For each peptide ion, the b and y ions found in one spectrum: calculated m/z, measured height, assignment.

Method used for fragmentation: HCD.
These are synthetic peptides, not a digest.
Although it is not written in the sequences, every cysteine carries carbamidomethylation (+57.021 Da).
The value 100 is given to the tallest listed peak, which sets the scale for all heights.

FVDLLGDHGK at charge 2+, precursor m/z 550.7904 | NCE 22
147.113 ... 3 <y1+>; 204.134 ... 8 <y2+>;
247.144 ... 78 <b2+>; 341.193 ... 13 <y3+>;
362.171 ... 56 <b3+>; 370.208 ... 1 <y7++>;
427.722 ... 36 <y8++>; 456.220 ... 6 <y4+>;
475.255 ... 29 <b4+>; 477.256 ... 20 <y9++>;
513.242 ... 80 <y5+>; 588.339 ... 17 <b5+>;
626.326 ... 46 <y6+>; 645.361 ... 1 <b6+>;
739.410 ... 18 <y7+>; 760.388 ... 2 <b7+>;
854.437 ... 100 <y8+>; 897.446 ... 3 <b8+>;
953.505 ... 4 <y9+>

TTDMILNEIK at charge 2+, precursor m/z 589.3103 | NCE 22
147.113 ... 12 <y1+>; 203.103 ... 64 <b2+>;
260.197 ... 8 <y2+>; 318.130 ... 28 <b3+>;
365.229 ... 1 <y6++>; 389.239 ... 4 <y3+>;
430.749 ... 1 <y7++>; 449.170 ... 19 <b4+>;
488.263 ... 3 <y8++>; 503.282 ... 24 <y4+>;
538.786 ... 7 <y9++>; 562.254 ... 19 <b5+>;
616.366 ... 59 <y5+>; 675.338 ... 6 <b6+>;
729.451 ... 37 <y6+>; 789.381 ... 1 <b7+>;
860.491 ... 23 <y7+>; 918.424 ... 3 <b8+>;
975.518 ... 100 <y8+>; 1031.508 ... 4 <b9+>;
1076.566 ... 5 <y9+>

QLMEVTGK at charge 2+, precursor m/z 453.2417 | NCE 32
147.113 ... 49 <y1+>; 204.134 ... 69 <y2+>;
242.150 ... 9 <b2+>; 305.182 ... 100 <y3+>;
332.670 ... 8 <y6++>; 404.250 ... 66 <y4+>;
533.293 ... 74 <y5+>; 664.333 ... 94 <y6+>;
777.417 ... 10 <y7+>

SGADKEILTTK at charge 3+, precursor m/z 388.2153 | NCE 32
145.061 ... 45 <b2+>; 147.113 ... 100 <y1+>;
216.098 ... 9 <b3+>; 248.160 ... 65 <y2+>;
331.125 ... 13 <b4+>; 349.208 ... 73 <y3+>;
416.761 ... 14 <y7++>; 459.220 ... 8 <b5+>;
462.292 ... 45 <y4+>; 474.274 ... 8 <y8++>;
509.793 ... 9 <y9++>; 538.303 ... 18 <y10++>;
575.376 ... 24 <y5+>; 588.262 ... 45 <b6+>;
701.346 ... 16 <b7+>; 704.419 ... 33 <y6+>;
832.514 ... 7 <y7+>; 947.541 ... 4 <y8+>

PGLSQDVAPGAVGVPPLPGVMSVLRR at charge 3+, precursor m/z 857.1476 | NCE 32
155.081 ... 35 <b2+>; 175.119 ... 19 <y1+>;
268.166 ... 22 <b3+>; 355.198 ... 12 <b4+>;
483.256 ... 10 <b5+>; 507.797 ... 18 <y9++>;
564.340 ... 2 <y10++>; 598.283 ... 29 <b6+>;
612.866 ... 7 <y11++>; 661.392 ... 87 <y12++>;
697.352 ... 10 <b7+>; 710.927 ... 3 <y13++>;
739.437 ... 13 <y14++>; 768.389 ... 22 <b8+>;
788.971 ... 8 <y15++>; 824.490 ... 4 <y16++>;
853.001 ... 8 <y17++>; 865.441 ... 2 <b9+>;
901.527 ... 100 <y18++>; 922.463 ... 2 <b10+>;
937.046 ... 46 <y19++>; 986.580 ... 24 <y20++>;
993.500 ... 5 <b11+>; 1014.588 ... 7 <y9+>;
1044.093 ... 21 <y21++>; 1092.568 ... 4 <b12+>;
1108.123 ... 10 <y22++>; 1149.590 ... 6 <b13+>;
1151.639 ... 24 <y23++>; 1208.181 ... 3 <y24++>;
1224.724 ... 3 <y11+>; 1236.691 ... 10 <y25++>;
1248.658 ... 6 <b14+>; 1321.777 ... 13 <y12+>

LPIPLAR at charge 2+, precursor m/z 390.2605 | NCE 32
175.119 ... 8 <y1+>; 211.144 ... 28 <b2+>;
228.650 ... 11 <y4++>; 246.156 ... 2 <y2+>;
285.192 ... 1 <y5++>; 324.228 ... 1 <b3+>;
333.719 ... 1 <y6++>; 359.240 ... 3 <y3+>;
456.293 ... 100 <y4+>; 569.377 ... 14 <y5+>;
666.430 ... 15 <y6+>